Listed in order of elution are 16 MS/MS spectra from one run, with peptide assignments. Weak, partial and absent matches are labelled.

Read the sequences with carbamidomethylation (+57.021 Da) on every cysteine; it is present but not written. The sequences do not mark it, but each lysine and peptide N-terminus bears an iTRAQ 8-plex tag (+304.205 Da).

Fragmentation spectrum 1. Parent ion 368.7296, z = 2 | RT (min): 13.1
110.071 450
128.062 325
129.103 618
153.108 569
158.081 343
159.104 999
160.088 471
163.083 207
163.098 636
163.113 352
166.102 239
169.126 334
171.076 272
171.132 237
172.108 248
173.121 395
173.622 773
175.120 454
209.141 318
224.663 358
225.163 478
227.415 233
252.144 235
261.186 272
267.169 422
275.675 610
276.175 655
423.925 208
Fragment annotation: no ion series assigned
Possible identities: none found

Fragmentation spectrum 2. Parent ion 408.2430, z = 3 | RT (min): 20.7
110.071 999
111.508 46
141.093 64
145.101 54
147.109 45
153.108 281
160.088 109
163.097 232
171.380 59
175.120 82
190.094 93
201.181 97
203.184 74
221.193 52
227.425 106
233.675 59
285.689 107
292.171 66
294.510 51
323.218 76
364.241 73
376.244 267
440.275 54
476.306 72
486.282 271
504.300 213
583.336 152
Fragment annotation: no ion series assigned
Possible identities: unassigned

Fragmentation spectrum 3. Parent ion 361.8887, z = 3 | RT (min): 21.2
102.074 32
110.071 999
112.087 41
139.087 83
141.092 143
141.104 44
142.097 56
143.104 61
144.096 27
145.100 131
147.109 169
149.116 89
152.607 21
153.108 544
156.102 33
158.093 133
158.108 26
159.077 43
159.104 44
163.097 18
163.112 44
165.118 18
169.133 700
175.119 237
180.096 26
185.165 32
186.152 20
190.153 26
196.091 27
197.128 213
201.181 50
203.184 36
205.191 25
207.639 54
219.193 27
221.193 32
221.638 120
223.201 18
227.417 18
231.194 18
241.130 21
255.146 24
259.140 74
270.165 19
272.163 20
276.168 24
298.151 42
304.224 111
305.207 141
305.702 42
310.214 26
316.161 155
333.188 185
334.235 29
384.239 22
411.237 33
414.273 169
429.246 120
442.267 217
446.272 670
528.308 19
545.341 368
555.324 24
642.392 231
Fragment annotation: 110.071 -> imm H | 169.133 -> internal-PV-CO | 446.272 -> y4 | 545.341 -> y5 | 175.119 -> y1 | 642.392 -> y6 | 442.267 -> b1 | 197.128 -> internal-PV | 333.188 -> y3 | 414.273 -> a1 | 316.161 -> y3-NH3 | 158.093 -> y1-NH3 | 429.246 -> y4-NH3 | 221.638 -> b1 2+ | 259.140 -> y2-NH3 | 159.077 -> internal-GT | 112.087 -> imm R-NH3 | 310.214 -> internal-PVL | 276.168 -> y2 | 270.165 -> b2 2+
Possible identities:
- HPVLGTR [0.95]
Modifications: only the fixed ones; Mass error: -5.6 ppm; Share of listed intensity explained: 65%; Cleavages seen: 6 of 6; Protein: alpha-1,2-Mannosidase (MAN1C1, A0A8C2NAQ5); Residues: 154-160

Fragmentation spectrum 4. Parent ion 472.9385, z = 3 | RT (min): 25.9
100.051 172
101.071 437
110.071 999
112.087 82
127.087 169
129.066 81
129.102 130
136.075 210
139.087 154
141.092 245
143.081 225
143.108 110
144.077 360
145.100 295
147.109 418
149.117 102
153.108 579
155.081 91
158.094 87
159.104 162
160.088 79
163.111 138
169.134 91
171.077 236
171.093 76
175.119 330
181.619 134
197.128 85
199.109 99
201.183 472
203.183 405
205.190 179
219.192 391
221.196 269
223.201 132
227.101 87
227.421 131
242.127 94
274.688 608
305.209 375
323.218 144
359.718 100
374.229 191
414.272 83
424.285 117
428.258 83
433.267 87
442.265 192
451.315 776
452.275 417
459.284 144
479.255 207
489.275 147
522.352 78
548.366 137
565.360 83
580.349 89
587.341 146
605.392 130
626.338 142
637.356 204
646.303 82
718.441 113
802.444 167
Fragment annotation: 451.315 -> y1 | 101.071 -> imm Q | 452.275 -> b1 | 305.209 -> tag ion | 637.356 -> b3 | 424.285 -> a1 | 580.349 -> b2 | 565.360 -> y2
Possible identities:
- FQGAGSNK [0.40]
- none of these [0.60]

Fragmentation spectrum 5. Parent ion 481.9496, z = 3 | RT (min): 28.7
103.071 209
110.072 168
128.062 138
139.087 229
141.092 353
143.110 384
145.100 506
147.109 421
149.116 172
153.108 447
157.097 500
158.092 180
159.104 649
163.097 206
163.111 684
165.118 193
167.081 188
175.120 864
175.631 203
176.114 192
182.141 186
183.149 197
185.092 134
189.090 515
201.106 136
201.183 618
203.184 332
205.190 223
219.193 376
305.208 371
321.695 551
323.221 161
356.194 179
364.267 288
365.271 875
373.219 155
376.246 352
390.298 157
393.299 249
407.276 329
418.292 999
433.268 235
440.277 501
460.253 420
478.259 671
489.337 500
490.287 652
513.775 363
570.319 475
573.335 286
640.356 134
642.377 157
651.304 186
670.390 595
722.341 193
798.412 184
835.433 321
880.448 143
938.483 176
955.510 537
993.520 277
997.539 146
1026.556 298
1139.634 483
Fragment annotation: no ion series assigned
Possible identities: not identified

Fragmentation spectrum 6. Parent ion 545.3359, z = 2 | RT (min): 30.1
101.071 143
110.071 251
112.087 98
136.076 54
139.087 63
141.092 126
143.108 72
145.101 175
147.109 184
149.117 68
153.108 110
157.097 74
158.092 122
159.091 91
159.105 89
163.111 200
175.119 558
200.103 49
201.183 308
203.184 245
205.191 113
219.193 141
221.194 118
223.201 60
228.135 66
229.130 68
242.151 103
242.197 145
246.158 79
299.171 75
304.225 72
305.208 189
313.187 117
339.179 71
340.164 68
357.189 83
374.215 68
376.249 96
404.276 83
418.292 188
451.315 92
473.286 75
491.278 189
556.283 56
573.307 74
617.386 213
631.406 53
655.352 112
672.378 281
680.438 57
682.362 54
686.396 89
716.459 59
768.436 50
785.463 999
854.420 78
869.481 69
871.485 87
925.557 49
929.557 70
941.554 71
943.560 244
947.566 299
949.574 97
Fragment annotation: 175.119 -> y1 | 672.378 -> y6 | 617.386 -> b3 | 418.292 -> b1 | 101.071 -> imm Q | 158.092 -> y1-NH3 | 655.352 -> y6-NH3 | 112.087 -> imm R-NH3 | 357.189 -> y3-NH3 | 246.158 -> y2 | 473.286 -> y4 | 299.171 -> internal-QAV | 374.215 -> y3 | 229.130 -> y2-NH3 | 716.459 -> b4
Possible identities:
- LQAVQAR [0.60]
- none of these [0.40]

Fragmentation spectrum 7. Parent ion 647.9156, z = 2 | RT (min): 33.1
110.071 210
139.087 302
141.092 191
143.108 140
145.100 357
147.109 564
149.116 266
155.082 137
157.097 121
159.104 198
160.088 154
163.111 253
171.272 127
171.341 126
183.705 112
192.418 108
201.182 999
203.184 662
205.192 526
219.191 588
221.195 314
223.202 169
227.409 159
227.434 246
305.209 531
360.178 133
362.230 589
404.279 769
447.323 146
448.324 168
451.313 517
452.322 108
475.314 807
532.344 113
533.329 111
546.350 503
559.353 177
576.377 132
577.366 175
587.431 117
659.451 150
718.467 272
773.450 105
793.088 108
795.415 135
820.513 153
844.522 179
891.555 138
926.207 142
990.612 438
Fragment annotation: 475.314 -> b2 | 404.279 -> b1 | 305.209 -> tag ion | 451.313 -> y1 | 546.350 -> b3 | 844.522 -> b6 | 820.513 -> y5 | 659.451 -> b4 | 447.323 -> a2 | 891.555 -> y6
Possible identities:
- VAALNAK [0.45]
- GLAGQLK [0.05]
- none of these [0.50]
Different peptides fit this precursor.

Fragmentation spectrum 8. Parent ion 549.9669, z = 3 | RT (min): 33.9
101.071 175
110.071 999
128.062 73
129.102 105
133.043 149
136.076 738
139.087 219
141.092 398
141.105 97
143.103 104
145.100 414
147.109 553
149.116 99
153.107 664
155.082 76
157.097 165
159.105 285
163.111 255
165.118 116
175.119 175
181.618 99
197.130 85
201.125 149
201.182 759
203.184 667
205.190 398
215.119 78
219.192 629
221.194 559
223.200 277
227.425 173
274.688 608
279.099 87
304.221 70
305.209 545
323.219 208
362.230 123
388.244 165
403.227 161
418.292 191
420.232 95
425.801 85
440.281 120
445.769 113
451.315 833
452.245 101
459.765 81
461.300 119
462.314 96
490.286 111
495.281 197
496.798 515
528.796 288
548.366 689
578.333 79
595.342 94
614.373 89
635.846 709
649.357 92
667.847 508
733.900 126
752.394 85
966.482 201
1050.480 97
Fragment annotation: no ion series assigned
Possible identities: no peptide assigned

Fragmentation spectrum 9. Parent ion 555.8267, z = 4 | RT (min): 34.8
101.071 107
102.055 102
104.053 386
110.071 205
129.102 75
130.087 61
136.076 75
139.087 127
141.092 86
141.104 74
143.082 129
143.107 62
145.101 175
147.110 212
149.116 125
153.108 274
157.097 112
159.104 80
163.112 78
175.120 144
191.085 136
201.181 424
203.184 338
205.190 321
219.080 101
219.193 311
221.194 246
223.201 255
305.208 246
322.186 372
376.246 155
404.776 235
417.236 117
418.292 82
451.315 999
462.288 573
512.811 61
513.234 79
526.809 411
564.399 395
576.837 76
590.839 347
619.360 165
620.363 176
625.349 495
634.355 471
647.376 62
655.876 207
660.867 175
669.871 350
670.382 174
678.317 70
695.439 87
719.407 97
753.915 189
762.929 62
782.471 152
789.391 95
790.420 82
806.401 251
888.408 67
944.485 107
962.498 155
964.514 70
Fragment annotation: no ion series assigned
Possible identities: not identified

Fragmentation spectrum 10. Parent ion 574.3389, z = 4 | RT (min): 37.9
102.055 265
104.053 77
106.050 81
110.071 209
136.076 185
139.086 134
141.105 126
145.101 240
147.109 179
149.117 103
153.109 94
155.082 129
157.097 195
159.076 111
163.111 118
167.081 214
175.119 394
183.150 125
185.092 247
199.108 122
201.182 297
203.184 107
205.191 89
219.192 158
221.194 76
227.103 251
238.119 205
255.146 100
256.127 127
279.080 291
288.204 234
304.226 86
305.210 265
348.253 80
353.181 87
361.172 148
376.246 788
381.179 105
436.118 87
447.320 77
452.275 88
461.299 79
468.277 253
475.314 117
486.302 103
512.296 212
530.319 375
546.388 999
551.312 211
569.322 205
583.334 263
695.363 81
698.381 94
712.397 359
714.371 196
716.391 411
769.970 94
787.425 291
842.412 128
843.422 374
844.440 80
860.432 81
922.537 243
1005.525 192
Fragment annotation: 376.246 -> b1 | 175.119 -> y1 | 530.319 -> b3 | 712.397 -> y6 | 305.210 -> tag ion | 102.055 -> imm E | 922.537 -> y8 | 381.179 -> internal-PGPE | 486.302 -> y4 | 255.146 -> y2-NH3 | 769.970 -> y11 2+ | 452.275 -> y9 3+ | 695.363 -> y6-NH3 | 348.253 -> a1
Possible identities:
- APGPEPSKPLPELTPR [0.90]
Modifications: only the fixed ones; Mass error: +0.4 ppm; Share of listed intensity explained: 27%; Cleavages seen: 8 of 15

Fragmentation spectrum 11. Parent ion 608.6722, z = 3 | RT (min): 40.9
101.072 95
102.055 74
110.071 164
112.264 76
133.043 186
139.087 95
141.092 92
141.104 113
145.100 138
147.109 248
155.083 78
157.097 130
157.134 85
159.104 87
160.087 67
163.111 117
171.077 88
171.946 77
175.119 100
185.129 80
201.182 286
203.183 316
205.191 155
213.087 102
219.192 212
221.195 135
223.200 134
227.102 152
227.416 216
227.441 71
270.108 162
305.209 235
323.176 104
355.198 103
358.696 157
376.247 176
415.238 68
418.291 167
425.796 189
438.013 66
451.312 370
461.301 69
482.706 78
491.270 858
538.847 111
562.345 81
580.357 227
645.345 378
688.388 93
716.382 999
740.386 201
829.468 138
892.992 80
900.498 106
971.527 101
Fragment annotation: 716.382 -> b5 | 491.270 -> b2 | 645.345 -> b4 | 451.312 -> y1 | 305.209 -> tag ion | 580.357 -> y2 | 740.386 -> y3 | 133.043 -> imm C(cam) | 376.247 -> b1 | 270.108 -> internal-DPG | 829.468 -> b6 | 900.498 -> b7 | 971.527 -> b8 | 688.388 -> a5 | 562.345 -> y2-H2O | 102.055 -> imm E
Possible identities:
- ADPGALAALCEK [0.99]
Modifications: only the fixed ones; Mass error: -6.8 ppm; Share of listed intensity explained: 47%; Cleavages seen: 10 of 11

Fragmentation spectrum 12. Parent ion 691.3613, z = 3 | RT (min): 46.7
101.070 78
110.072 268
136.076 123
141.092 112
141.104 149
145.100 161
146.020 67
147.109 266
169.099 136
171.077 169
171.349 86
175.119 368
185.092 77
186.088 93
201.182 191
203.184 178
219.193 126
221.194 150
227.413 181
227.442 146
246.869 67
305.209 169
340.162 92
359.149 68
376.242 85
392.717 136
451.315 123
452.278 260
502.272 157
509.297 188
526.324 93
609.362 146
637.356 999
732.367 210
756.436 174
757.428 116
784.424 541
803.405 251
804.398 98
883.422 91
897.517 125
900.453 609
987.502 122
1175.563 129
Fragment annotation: 637.356 -> b3 | 900.453 -> y8 | 784.424 -> b4 | 175.119 -> y1 | 452.278 -> b1 | 803.405 -> y7 | 732.367 -> y6 | 509.297 -> b2 | 756.436 -> a4 | 502.272 -> y4 | 141.104 -> internal-PA-CO | 609.362 -> a3 | 169.099 -> internal-PA | 1175.563 -> y11 | 897.517 -> b5 | 987.502 -> y9 | 186.088 -> internal-GQ | 883.422 -> y8-NH3 | 101.070 -> imm Q | 185.092 -> internal-SP
Possible identities:
- FGQFLSTSPATEQAQR [0.99]
Modifications: only the fixed ones; Mass error: -1.0 ppm; Share of listed intensity explained: 60%; Cleavages seen: 11 of 15

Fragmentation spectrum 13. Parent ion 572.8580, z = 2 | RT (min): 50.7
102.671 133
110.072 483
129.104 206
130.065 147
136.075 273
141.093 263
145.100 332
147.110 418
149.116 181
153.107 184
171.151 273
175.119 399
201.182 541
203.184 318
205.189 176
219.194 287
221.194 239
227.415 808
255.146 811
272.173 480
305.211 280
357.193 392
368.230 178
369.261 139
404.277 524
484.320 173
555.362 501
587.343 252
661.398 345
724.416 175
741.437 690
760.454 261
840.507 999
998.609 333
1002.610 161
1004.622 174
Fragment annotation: 255.146 -> y2-NH3 | 741.437 -> y6 | 404.277 -> b1 | 555.362 -> y5 | 272.173 -> y2 | 175.119 -> y1 | 357.193 -> internal-WAV | 661.398 -> b3 | 305.211 -> tag ion | 760.454 -> b4 | 368.230 -> y3-NH3 | 724.416 -> y6-NH3 | 484.320 -> y4
Possible identities:
- VWAVLPR [0.90]
Modifications: only the fixed ones; Mass error: -4.9 ppm; Share of listed intensity explained: 42%; Cleavages seen: 6 of 6

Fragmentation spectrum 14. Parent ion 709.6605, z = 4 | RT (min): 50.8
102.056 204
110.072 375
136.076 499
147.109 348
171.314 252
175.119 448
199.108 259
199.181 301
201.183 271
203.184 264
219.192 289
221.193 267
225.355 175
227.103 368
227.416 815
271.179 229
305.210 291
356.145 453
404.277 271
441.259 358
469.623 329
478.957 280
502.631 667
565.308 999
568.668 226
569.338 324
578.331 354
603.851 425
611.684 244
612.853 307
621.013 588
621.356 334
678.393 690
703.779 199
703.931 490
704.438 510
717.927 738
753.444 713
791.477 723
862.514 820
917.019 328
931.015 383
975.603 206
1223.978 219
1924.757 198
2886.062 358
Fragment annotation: 565.308 -> y4 | 862.514 -> y7 | 717.927 -> b7 2+ | 791.477 -> y6 | 753.444 -> b8 2+ | 678.393 -> y5 | 502.631 -> b8 3+ | 621.013 -> b11 3+ | 136.076 -> imm Y | 356.145 -> internal-PEE | 175.119 -> y1 | 603.851 -> b5-H2O 2+ | 931.015 -> b11 2+ | 227.103 -> internal-PE | 441.259 -> b6 3+ | 569.338 -> b4 2+ | 612.853 -> b5 2+ | 305.210 -> tag ion | 478.957 -> b7 3+ | 199.108 -> internal-PE-CO | 271.179 -> y2-NH3 | 975.603 -> y8 | 102.056 -> imm E
Possible identities:
- REDKSPIAPEELALIYNLR [0.98]
Modifications: only the fixed ones; Mass error: +0.5 ppm; Share of listed intensity explained: 60%; Cleavages seen: 11 of 18

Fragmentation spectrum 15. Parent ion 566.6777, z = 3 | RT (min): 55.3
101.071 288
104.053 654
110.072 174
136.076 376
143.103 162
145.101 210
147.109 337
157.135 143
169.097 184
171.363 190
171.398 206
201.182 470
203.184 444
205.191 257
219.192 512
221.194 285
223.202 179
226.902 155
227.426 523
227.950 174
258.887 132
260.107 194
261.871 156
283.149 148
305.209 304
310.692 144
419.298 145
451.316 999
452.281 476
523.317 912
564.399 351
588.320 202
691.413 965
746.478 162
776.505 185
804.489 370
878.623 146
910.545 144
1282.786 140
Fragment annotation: 451.316 -> y1 | 691.413 -> b4 | 523.317 -> b2 | 104.053 -> imm M | 452.281 -> b1 | 804.489 -> b5 | 564.399 -> y2 | 101.071 -> imm Q | 260.107 -> internal-MQ | 169.097 -> internal-AP
Possible identities:
- FAPAIMQALK [0.95]
Modifications: only the fixed ones; Mass error: -2.8 ppm; Share of listed intensity explained: 44%; Cleavages seen: 6 of 9

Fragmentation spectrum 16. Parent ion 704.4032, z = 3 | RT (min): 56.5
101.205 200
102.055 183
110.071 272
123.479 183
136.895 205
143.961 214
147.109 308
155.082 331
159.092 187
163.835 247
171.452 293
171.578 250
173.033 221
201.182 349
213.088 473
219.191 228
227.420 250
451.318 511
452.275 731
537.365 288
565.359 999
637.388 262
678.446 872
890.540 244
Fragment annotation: no ion series assigned
Possible identities: unidentified

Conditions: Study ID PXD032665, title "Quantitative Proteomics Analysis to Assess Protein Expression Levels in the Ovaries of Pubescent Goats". This sample is of Capra hircus origin. The sample: strain: Anhui white goat; material: ovary; itraq mix: prepubertal and pubertal ovaries. The proteins had been digested by trypsin. Note that the instrument was Q Exactive HF.